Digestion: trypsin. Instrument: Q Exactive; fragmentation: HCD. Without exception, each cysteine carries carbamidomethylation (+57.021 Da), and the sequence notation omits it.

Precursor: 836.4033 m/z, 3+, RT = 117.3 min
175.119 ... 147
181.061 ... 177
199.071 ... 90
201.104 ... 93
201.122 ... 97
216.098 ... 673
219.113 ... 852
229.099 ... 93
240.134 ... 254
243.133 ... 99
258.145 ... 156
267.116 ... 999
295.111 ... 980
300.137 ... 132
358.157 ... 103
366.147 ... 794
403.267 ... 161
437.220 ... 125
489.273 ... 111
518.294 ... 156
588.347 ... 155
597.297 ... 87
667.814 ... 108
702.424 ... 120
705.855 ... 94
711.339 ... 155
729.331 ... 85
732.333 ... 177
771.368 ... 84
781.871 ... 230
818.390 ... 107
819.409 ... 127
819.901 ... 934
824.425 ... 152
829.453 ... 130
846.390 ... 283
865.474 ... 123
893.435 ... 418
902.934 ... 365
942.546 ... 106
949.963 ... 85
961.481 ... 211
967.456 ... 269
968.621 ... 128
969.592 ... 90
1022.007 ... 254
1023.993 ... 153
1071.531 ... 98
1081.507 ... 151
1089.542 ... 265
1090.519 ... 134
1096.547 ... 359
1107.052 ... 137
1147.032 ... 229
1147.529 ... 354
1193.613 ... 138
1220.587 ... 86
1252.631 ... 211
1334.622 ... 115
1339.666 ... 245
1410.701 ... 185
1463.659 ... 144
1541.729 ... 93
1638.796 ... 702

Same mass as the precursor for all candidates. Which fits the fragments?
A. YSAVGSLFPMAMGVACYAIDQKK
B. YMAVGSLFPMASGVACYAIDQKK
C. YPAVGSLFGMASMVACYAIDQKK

Selected: B, YMAVGSLFPMASGVACYAIDQKK. Compare the matched b and y ions: 6 for A, 20 for B and 5 for C.

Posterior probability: 90%
What each peak is: 201.10 -> int. PM-CO | 201.12 -> int. SL | 216.10 -> int. ASG | 229.10 -> int. PM | 240.13 -> int. GSL-H2O | 258.15 -> int. GSL | 267.12 -> a2 | 295.11 -> b2 | 300.14 -> int. PMA | 366.15 -> b3 | 403.27 -> y3 | 518.29 -> y4 | 702.42 -> y6 | 705.86 -> y13^2 | 771.37 -> y14^2 | 819.90 -> y15^2 | 865.47 -> y7 | 893.44 -> y16^2 | 949.96 -> y17^2 | 1022.01 -> y19^2 | 1071.53 -> y20^2 | 1096.55 -> y9 | 1107.05 -> y21^2 | 1252.63 -> y11 | 1339.67 -> y12 | 1410.70 -> y13 | 1541.73 -> y14 | 1638.80 -> y15